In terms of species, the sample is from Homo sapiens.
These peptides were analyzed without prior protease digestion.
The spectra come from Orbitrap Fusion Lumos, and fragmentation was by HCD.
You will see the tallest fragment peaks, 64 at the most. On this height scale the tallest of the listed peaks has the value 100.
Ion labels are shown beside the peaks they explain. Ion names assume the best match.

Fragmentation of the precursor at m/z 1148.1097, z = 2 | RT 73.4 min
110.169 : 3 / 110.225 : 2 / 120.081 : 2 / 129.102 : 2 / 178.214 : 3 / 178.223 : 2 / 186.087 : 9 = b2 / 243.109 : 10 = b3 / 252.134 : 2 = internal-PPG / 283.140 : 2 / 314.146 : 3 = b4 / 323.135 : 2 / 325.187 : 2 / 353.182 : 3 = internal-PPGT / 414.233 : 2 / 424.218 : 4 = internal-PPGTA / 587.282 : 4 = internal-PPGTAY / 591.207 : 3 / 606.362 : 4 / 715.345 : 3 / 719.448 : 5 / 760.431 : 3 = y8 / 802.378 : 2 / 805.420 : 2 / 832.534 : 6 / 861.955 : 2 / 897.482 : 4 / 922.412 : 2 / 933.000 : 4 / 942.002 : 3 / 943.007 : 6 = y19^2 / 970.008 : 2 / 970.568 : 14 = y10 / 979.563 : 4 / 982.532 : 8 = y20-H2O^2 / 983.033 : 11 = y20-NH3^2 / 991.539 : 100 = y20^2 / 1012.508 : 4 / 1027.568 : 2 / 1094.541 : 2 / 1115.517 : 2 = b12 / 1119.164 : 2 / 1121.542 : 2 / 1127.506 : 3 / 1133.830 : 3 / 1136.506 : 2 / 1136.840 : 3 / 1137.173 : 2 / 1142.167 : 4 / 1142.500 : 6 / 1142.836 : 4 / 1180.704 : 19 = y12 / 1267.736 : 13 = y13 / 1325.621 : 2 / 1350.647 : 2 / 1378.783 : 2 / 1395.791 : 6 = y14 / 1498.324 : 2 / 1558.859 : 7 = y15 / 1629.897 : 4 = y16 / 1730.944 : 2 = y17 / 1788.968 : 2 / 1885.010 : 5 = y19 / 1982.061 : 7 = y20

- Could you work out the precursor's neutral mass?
  With 1.00728 as the proton mass, (m/z − 1.00728) × 2 = 2294.205 Da.

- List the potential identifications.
  #1 NAGAPPGTAYQSPLPLSRGSLAAV: 0.99

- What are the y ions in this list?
  y8, y10, y12, y13, y14, y15, y16, y17, y19 and y20.

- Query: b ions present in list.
  b2, b3, b4 and b12.

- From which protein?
  2-oxoglutarate dehydrogenase complex component E1 (OGDH, Q02218), residues 84 to 107.

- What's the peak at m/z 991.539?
  The ion y20^2 accounts for m/z 991.539: the last 20 residues (PPGTAYQSPLPLSRGSLAAV), charge 2+.